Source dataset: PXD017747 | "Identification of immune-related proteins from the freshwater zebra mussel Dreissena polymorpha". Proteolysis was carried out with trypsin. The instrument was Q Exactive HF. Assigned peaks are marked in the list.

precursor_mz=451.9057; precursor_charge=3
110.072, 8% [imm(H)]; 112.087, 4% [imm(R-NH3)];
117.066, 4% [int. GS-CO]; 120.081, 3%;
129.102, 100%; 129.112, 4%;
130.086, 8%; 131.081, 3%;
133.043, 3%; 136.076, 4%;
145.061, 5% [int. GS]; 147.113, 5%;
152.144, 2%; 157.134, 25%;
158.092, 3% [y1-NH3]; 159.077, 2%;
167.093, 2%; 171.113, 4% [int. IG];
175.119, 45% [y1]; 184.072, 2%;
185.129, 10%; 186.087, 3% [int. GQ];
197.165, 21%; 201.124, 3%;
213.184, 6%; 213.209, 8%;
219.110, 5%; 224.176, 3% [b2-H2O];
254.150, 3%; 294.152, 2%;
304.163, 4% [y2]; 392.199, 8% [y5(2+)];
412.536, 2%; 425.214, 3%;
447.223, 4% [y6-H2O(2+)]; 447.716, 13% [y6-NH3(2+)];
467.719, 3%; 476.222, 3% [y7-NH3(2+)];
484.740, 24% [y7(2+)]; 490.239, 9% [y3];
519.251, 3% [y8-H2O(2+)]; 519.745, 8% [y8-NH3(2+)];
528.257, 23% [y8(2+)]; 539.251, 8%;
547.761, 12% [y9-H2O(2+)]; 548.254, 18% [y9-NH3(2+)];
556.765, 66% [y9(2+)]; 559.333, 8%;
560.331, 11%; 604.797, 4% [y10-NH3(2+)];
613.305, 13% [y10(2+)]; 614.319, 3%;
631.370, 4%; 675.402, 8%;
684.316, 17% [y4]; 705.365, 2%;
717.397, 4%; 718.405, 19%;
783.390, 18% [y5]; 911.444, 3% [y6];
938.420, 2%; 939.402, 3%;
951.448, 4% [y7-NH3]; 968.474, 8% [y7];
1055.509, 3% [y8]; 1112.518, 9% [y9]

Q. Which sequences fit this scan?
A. KIGSGQVH(+57.02)WER, good, 90%

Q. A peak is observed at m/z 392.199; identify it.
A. m/z 392.199 is labelled y5(2+), which refers to the last 5 residues (VHWER), charge 2+.